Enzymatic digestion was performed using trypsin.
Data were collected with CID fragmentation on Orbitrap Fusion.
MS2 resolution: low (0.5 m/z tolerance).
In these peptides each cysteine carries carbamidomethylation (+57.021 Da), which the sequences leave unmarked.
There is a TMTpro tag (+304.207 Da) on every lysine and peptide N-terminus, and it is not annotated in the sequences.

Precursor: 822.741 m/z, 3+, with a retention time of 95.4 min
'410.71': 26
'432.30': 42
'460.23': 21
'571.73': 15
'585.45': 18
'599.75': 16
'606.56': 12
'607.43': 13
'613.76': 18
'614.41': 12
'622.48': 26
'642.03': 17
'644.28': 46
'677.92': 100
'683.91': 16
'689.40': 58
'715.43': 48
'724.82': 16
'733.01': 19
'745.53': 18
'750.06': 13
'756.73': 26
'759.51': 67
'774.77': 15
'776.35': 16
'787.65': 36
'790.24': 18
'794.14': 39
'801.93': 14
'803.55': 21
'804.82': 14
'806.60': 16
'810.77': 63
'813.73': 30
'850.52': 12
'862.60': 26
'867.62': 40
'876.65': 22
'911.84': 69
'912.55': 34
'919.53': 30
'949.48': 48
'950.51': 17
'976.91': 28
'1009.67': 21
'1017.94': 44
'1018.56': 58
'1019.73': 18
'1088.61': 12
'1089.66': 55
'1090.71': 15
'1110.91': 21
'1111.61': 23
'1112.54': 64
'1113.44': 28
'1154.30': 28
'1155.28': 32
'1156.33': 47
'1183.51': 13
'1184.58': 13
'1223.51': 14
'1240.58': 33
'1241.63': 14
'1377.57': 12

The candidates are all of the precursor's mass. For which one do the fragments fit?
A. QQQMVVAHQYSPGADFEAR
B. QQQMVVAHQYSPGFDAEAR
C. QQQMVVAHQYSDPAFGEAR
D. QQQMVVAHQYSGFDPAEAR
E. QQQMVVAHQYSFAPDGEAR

QQQMVVAHQYSFAPDGEAR, choice E.

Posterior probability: 0.99
Peaks accounted for:
y4	432.30
y12^3 or b5^2	460.23
y6	644.28
b9^2	677.92
b3 or y12^2	689.40
y7	715.43
y13^2	724.82
b10^2	759.51
b11-18^2	794.14
b12-18^2	867.62
b12^2	876.65
b13^2	911.84
b5	919.53
y9	949.48
y9+i	950.51
b15^2 or y18^2	1017.94
b6	1018.56
b6+i	1019.73
b7	1089.66
b7+i	1090.71
y10	1112.54
y10+i	1113.44
y11-17	1223.51
y11	1240.58
y11+i	1241.63
y12	1377.57